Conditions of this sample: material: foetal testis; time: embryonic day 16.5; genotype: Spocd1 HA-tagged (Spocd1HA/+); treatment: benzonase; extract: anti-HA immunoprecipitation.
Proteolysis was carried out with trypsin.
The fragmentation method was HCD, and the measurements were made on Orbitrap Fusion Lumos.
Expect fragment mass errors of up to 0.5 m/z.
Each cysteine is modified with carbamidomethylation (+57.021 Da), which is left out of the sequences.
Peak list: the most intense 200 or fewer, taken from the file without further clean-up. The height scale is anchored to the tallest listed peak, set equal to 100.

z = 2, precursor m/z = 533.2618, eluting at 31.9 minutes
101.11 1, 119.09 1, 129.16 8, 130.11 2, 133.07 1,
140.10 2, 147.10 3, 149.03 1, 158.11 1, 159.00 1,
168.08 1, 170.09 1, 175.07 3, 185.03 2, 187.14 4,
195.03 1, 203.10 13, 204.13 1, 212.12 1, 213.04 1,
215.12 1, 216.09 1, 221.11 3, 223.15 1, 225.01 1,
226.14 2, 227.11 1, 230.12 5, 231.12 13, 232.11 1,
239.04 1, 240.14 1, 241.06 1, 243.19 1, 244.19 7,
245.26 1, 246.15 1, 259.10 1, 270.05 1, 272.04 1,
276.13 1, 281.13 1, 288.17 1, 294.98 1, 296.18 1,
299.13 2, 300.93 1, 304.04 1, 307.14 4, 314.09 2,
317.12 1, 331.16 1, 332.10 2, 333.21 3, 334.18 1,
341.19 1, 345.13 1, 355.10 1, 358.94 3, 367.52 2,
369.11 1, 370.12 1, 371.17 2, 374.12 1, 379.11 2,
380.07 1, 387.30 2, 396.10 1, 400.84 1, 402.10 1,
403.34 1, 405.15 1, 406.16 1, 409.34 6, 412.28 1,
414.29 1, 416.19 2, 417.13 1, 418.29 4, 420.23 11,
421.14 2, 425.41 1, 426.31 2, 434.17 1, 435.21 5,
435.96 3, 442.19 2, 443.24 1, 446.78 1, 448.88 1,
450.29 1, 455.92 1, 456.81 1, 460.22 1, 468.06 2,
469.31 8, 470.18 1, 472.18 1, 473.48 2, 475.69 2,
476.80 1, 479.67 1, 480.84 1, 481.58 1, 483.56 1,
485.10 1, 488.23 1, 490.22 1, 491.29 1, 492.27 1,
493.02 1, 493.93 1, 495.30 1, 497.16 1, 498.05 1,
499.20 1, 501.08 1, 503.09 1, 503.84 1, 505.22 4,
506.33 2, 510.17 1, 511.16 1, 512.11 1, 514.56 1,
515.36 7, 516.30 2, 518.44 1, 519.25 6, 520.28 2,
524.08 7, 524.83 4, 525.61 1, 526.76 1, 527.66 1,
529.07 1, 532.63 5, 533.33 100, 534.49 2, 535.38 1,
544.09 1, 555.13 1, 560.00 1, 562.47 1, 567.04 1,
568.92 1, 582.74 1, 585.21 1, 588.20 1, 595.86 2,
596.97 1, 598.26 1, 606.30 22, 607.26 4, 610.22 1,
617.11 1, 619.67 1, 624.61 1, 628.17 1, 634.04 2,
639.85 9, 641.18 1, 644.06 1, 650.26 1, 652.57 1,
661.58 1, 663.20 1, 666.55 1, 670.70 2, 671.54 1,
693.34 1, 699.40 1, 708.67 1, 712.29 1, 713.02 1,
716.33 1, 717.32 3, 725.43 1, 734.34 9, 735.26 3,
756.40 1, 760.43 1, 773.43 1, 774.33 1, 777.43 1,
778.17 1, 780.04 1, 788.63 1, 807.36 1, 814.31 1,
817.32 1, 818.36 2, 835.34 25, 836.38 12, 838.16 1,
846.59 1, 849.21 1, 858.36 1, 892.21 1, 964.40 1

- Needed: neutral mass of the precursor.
  Mass (neutral) 1064.509 Da, computed as (m/z − 1.00728) × 2.

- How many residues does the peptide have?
  The peptide is 10 residues long.

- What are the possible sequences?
  TETQSVSGTR - almost certain, 99%

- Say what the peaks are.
  175.07 y1, 276.13 y2, 333.21 y3, 420.23 y4, 519.25 y5, 606.30 y6, 734.34 y7, 835.34 y8, 418.29 y8^2, 964.40 y9, 231.12 b2, 332.10 b3, 460.22 b4, 717.32 y7-NH3, 818.36 y8-NH3, 409.34 y8-H2O^2, 314.09 b3-H2O, 442.19 b4-H2O, 203.10 a2, 524.08 precursor-H2O^2, 421.14 y4 iso1, 520.28 y5 iso1, 607.26 y6 iso1, 735.26 y7 iso1, 836.38 y8 iso1

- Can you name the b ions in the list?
  b2, b3 and b4.

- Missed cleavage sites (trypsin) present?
  None present.

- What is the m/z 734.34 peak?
  The m/z 734.34 peak is y7, meaning the last 7 residues (QSVSGTR), charge 1+.